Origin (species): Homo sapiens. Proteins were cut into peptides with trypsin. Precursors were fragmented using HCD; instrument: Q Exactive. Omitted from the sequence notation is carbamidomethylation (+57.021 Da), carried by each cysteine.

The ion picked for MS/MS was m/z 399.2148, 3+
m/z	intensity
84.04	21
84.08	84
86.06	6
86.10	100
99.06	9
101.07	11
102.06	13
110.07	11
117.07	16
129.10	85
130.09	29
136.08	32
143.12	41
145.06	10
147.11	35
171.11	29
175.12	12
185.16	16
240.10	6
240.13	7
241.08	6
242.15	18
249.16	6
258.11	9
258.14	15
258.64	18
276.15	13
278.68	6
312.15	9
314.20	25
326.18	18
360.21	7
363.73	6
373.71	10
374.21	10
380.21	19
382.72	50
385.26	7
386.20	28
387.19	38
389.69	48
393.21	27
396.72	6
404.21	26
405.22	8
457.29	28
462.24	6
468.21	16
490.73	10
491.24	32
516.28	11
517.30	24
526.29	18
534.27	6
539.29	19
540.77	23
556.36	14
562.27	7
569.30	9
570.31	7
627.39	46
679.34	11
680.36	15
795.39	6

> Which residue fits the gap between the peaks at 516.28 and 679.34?
Delta = 163.06; match: tyrosine (Y) (residue mass 163.06).

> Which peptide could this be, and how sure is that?
GSKKDYIQEK (prob. 99%)

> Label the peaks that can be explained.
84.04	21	E-H2O immonium
84.08	84	K-NH3 immonium
86.06	6	none
86.10	100	L/I immonium
99.06	9	none
101.07	11	Q immonium
102.06	13	E immonium
110.07	11	none
117.07	16	a(2)
129.10	85	y(1)-H2O
130.09	29	y(1)-NH3
136.08	32	Y immonium
143.12	41	none
145.06	10	b(2)
147.11	35	y(1)
171.11	29	none
175.12	12	none
185.16	16	none
240.10	6	none
240.13	7	none
241.08	6	none
242.15	18	none
249.16	6	none
258.11	9	none
258.14	15	y(2)-H2O
258.64	18	b(5)++
276.15	13	y(2)
278.68	6	none
312.15	9	none
314.20	25	none
326.18	18	none
360.21	7	none
363.73	6	none
373.71	10	none
374.21	10	none
380.21	19	y(9)+++
382.72	50	none
385.26	7	none
386.20	28	y(3)-H2O
387.19	38	y(3)-NH3
389.69	48	none
393.21	27	precursor-H2O+++
396.72	6	b(7)++
404.21	26	y(3)
405.22	8	none
457.29	28	none
462.24	6	y(7)++
468.21	16	none
490.73	10	none
491.24	32	none
516.28	11	b(5)
517.30	24	y(4)
526.29	18	y(8)++
534.27	6	none
539.29	19	none
540.77	23	none
556.36	14	none
562.27	7	none
569.30	9	none
570.31	7	none
627.39	46	none
679.34	11	b(6)
680.36	15	y(5)
795.39	6	y(6)